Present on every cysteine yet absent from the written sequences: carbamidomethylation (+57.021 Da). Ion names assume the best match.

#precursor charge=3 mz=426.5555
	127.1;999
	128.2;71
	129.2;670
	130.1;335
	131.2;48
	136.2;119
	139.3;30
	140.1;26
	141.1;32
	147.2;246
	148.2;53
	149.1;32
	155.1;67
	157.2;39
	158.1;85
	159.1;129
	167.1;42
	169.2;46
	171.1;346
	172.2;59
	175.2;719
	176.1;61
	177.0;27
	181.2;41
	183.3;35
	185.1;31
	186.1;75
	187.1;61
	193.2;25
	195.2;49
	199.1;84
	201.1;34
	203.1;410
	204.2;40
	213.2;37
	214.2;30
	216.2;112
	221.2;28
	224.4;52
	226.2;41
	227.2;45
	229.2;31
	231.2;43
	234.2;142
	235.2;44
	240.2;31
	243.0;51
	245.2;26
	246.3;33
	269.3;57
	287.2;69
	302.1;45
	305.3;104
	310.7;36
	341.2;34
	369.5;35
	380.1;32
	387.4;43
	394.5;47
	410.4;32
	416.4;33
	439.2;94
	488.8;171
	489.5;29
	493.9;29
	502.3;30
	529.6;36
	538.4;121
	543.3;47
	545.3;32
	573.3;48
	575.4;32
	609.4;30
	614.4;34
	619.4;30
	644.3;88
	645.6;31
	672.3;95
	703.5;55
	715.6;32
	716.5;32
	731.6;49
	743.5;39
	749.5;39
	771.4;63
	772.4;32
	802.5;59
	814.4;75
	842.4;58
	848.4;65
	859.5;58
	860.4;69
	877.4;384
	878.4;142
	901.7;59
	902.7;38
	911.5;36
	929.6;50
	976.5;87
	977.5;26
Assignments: [(147.2, "y1"), (234.2, "y2"), (305.3, "y3"), (877.4, "y8"), (439.2, "y8^2+"), (976.5, "y9"), (488.8, "y9^2+"), (538.4, "y10^2+"), (203.1, "b2"), (302.1, "b3"), (129.2, "y1-H2O"), (216.2, "y2-H2O"), (545.3, "y5-H2O"), (185.1, "b2-H2O"), (175.2, "a2"), (878.4, "y8 isotope"), (977.5, "y9 isotope")]
Candidate: AMVVSAREEASK 99%
Modified residues: none
Backbone bonds with an ion: 6 of 11
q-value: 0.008
Neutral mass: 1276.645 Da

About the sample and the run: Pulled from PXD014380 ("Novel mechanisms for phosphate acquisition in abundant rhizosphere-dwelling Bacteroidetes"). Origin (species): Flavobacterium sp. 316. Conditions of this sample: strain: DSM2064 (UW101); treatment: phosphate deplete; dose: 50 µM KH2PO4; medium: Minimal A medium with glucose. The peptides result from digestion with trypsin. The experiment used Orbitrap Fusion ETD as its mass spectrometer. Low-resolution MS/MS; allow 0.5 m/z on fragment masses.